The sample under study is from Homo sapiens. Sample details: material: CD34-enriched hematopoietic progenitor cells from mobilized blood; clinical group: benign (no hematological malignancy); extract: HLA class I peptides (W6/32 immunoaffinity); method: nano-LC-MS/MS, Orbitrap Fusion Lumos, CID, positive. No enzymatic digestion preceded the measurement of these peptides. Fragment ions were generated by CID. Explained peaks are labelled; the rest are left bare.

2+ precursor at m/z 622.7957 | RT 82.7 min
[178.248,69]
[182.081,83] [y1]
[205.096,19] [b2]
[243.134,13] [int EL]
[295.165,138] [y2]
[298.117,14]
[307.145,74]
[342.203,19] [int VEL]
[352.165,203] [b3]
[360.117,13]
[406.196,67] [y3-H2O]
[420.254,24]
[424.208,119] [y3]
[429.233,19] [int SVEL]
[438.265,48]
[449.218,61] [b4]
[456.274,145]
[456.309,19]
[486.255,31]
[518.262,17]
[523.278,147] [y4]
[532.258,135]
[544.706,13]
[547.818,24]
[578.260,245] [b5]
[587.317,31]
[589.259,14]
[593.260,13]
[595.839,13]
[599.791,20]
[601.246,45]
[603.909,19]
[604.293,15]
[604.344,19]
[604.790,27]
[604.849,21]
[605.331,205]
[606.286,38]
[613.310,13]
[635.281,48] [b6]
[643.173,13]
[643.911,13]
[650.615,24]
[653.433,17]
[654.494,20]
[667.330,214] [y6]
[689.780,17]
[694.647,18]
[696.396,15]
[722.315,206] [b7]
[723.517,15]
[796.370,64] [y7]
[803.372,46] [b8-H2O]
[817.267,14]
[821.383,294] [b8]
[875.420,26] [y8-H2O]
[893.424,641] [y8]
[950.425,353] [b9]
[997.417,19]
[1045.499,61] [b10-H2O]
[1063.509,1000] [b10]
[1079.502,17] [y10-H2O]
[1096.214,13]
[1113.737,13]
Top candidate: FGFPEGSVELY, high
Modified residues: none | Calculated mass: 1243.5761 Da | Precursor mass error: +0.6 ppm | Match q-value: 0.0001 | Protein match: Small ribosomal subunit protein uS3 (RPS3, P23396) | Position in protein: 77-87 | Taxon: Homo sapiens | Residues whose order the peaks leave open: F1-G2